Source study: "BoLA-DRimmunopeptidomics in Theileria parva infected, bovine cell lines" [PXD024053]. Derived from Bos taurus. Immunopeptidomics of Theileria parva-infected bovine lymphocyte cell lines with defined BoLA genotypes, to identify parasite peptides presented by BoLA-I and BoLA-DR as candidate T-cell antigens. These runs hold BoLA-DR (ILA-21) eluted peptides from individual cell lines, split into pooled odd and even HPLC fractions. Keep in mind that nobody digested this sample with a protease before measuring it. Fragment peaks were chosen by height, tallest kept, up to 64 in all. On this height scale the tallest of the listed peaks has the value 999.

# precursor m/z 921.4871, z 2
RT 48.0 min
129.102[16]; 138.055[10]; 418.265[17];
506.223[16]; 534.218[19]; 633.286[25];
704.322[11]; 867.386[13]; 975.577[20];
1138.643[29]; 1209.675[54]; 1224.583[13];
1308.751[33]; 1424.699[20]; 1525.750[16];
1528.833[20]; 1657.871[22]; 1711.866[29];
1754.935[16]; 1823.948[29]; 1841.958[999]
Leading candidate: SPEGYVAYSKAATVTGKL
Assignment confidence: 99%
Molecular formula: C83H132N20O27 | Precursor error: +1.4 ppm | Protein: Transferrin receptor protein 1 (TFRC, A0AAA9U1C1) | Taxon: Bos taurus | Measured neutral mass: 1840.960 Da
Assigned peaks:
129.102[16] [unassigned]; 138.055[10] [unassigned]; 418.265[17] [y4];
506.223[16] [a5]; 534.218[19] [b5]; 633.286[25] [b6];
704.322[11] [b7]; 867.386[13] [b8]; 975.577[20] [y10];
1138.643[29] [y11]; 1209.675[54] [y12]; 1224.583[13] [b12];
1308.751[33] [y13]; 1424.699[20] [b14]; 1525.750[16] [b15];
1528.833[20] [y15]; 1657.871[22] [y16]; 1711.866[29] [unassigned];
1754.935[16] [y17]; 1823.948[29] [unassigned]; 1841.958[999] [prec]